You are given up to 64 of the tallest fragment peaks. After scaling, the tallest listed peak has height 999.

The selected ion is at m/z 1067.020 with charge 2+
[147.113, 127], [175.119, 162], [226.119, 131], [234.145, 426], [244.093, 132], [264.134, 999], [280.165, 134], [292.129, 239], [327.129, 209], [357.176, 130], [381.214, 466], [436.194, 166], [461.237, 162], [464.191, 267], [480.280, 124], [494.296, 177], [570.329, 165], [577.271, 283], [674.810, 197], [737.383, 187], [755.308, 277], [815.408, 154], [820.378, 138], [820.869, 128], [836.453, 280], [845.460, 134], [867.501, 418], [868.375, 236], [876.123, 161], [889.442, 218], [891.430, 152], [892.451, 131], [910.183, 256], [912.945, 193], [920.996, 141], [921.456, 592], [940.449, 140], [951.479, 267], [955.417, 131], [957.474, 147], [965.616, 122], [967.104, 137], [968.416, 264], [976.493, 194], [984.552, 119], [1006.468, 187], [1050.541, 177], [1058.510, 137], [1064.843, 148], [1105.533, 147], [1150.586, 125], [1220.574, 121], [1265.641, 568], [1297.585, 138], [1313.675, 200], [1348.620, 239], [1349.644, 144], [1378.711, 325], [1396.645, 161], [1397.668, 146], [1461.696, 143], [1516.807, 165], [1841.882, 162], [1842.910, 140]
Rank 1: (cam)-AYPDNHLSQVDVNELFSK (prob. 0.70) or something unlisted (prob. 0.30)
Precursor neutral mass: 2132.025 Da
Peaks accounted for: 147.113 y1, 234.145 y2, 244.093 internal NE, 264.134 a2, 292.129 b2, 327.129 internal PDN, 357.176 internal NEL, 381.214 y3, 464.191 internal PDNH, 494.296 y4, 577.271 internal PDNHL, 737.383 y6, 755.308 b6, 815.408 y14(2+), 820.378 b14(2+), 836.453 y7, 912.945 y16-NH3(2+), 921.456 y16(2+), 951.479 y8, 955.417 b8, 1050.541 y9, 1058.510 precursor-NH3(2+), 1265.641 y11, 1297.585 b11, 1378.711 y12, 1396.645 b12, 1841.882 y16

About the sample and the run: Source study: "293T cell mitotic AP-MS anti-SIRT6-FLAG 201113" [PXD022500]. The sample was sourced from Homo sapiens. Sample details: strain: HEK293T; material: cells; treatment: paclitaxel (mitotic arrest); time: mitosis; medium: DMEM with 10% fetal bovine serum; extract: anti-FLAG immunoprecipitation, in-gel digest. Proteolysis: trypsin. Acquisition details: instrument Q Exactive HF, fragmentation HCD.